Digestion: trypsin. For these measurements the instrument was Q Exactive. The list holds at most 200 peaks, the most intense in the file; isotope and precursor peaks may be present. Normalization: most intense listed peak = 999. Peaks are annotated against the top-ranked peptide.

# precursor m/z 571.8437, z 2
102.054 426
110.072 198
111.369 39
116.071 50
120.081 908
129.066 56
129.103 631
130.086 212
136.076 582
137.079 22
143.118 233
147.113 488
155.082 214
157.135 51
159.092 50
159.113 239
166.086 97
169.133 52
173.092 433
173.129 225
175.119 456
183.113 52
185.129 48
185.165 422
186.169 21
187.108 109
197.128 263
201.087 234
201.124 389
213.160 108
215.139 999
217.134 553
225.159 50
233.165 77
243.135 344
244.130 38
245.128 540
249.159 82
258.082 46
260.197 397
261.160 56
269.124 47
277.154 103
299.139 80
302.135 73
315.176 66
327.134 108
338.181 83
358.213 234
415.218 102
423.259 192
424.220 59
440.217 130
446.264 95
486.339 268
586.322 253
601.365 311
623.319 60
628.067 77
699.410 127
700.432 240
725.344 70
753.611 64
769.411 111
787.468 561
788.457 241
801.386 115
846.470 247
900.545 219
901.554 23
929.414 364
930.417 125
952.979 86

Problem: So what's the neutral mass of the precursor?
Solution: A neutral mass of 1141.673 Da follows from (m/z − 1.00728) × 2.

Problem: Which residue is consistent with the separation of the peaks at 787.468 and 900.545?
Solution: Observed difference: 113.077. Matching residue: leucine or isoleucine (L/I). Residue mass: 113.084.

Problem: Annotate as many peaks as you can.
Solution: y1 at 175.119; y4 at 486.339; y5 at 601.365; y6 at 700.432; y7 at 787.468; y8 at 900.545; b2 at 243.135; a1 at 102.054; a2 at 215.139; internal-SVD at 302.135; internal-ISVD at 415.218; y8 M+1 at 901.554

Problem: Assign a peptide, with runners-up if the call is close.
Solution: EIISVDLVVR (prob. 0.99)

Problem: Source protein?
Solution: Lysine--tRNA ligase (lysS, A0AAE6IV12, Treponema phagedenis), residues 47 to 56 (shared; other genes: 2).